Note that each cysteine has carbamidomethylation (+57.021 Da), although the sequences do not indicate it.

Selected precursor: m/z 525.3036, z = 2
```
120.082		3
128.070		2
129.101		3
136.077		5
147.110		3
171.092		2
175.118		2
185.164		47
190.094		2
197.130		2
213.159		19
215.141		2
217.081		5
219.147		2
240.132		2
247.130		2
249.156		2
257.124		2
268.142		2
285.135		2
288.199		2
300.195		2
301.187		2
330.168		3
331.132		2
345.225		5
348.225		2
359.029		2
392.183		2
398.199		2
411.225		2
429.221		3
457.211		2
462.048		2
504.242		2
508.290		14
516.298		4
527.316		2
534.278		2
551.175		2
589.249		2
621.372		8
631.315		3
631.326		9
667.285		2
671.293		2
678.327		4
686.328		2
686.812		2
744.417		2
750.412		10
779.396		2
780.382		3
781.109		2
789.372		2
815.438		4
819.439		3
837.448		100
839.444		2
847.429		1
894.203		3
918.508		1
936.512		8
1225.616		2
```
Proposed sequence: LVSEIYGLR - 0.99
Modified residues: none
Calculated monoisotopic mass: 1048.5917 Da
Precursor error: +0.9 ppm
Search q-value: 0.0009
Observed mass: 1048.593 Da
Order taken from the database: none
Ion assignments:
```
120.082		3 (?)
128.070		2 (?)
129.101		3 (?)
136.077		5 (immonium Y)
147.110		3 (?)
171.092		2 (?)
175.118		2 (y1)
185.164		47 (a2)
190.094		2 (?)
197.130		2 (?)
213.159		19 (b2)
215.141		2 (?)
217.081		5 (int SE)
219.147		2 (?)
240.132		2 (?)
247.130		2 (?)
249.156		2 (?)
257.124		2 (?)
268.142		2 (?)
285.135		2 (?)
288.199		2 (y2)
300.195		2 (b3)
301.187		2 (?)
330.168		3 (int SEI)
331.132		2 (?)
345.225		5 (y3)
348.225		2 (?)
359.029		2 (?)
392.183		2 (?)
398.199		2 (?)
411.225		2 (b4-H2O)
429.221		3 (?)
457.211		2 (?)
462.048		2 (?)
504.242		2 (?)
508.290		14 (y4)
516.298		4 (precursor-H2O++)
527.316		2 (?)
534.278		2 (?)
551.175		2 (?)
589.249		2 (?)
621.372		8 (y5)
631.315		3 (?)
631.326		9 (?)
667.285		2 (?)
671.293		2 (?)
678.327		4 (?)
686.328		2 (?)
686.812		2 (?)
744.417		2 (?)
750.412		10 (y6)
779.396		2 (?)
780.382		3 (?)
781.109		2 (?)
789.372		2 (?)
815.438		4 (?)
819.439		3 (y7-H2O)
837.448		100 (y7)
839.444		2 (?)
847.429		1 (?)
894.203		3 (?)
918.508		1 (y8-H2O)
936.512		8 (y8)
1225.616		2 (?)
```

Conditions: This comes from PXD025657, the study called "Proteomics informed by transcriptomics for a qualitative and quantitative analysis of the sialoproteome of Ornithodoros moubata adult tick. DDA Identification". The material is from Ornithodoros moubata. Saliva of adult Ornithodoros moubata ticks was analysed separately for females and males to characterise the salivary proteome. Three biological replicate saliva pools per sex were run by label-free DDA LC-MS/MS. Experimental condition: material: saliva; time: adult. The digesting enzyme was trypsin. The measurements were made on TripleTOF 6600.